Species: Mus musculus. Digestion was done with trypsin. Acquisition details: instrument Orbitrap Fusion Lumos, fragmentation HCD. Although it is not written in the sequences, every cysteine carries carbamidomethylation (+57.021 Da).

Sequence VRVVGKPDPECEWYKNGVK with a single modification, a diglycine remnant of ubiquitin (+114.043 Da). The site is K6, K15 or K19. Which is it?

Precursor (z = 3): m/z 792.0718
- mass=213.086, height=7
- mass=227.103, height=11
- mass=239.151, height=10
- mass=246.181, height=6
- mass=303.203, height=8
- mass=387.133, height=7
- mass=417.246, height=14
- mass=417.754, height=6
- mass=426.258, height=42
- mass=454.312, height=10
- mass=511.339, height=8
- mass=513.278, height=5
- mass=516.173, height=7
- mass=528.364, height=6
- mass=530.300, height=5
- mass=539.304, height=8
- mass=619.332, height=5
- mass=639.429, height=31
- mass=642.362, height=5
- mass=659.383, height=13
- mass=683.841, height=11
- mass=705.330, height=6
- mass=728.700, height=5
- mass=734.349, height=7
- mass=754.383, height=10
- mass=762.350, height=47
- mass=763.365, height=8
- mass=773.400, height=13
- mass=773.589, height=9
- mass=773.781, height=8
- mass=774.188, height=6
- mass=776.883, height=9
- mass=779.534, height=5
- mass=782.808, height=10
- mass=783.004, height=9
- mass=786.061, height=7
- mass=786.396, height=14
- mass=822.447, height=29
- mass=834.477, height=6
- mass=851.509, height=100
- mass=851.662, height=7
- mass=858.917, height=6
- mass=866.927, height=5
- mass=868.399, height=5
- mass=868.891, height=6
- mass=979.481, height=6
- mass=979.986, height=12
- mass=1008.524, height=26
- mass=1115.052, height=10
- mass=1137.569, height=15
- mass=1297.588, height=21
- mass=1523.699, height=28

The site that agrees with y2 at 246.181 and y3 at 303.203 is K15 and not K19. There is a fit between b8++ at 426.258, y11++ at 762.350 and b8 at 851.509 and K15, and none between b8++ at 426.258, y11++ at 762.350 and b8 at 851.509 and K6. The modification is placed on K15, which gives VRVVGKPDPECEWYK[GG]NGVK.

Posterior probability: 99%
Interpreted peaks: b8 at 851.509; y11++ at 762.350; b8++ at 426.258; b6 at 639.429; y6 at 822.447; y11 at 1523.699; y7 at 1008.524; y9 at 1297.588; y8 at 1137.569; precursor-NH3+++ at 786.396; y4 at 417.246; y5 at 659.383; b15++ M+1 at 979.986; internal PE at 227.103; b12++ at 683.841; b2-NH3 at 239.151; b4 at 454.312; b13++ at 776.883; b10++ at 539.304; y3 at 303.203; b5 at 511.339; internal PECE at 516.173; precursor-H2O+++ at 786.061; internal PEC at 387.133; internal PD at 213.086; b15++ at 979.481; y2 at 246.181; b8-NH3 at 834.477; y5-NH3 at 642.362; internal K[GG]NGV at 513.278; b10-H2O++ at 530.300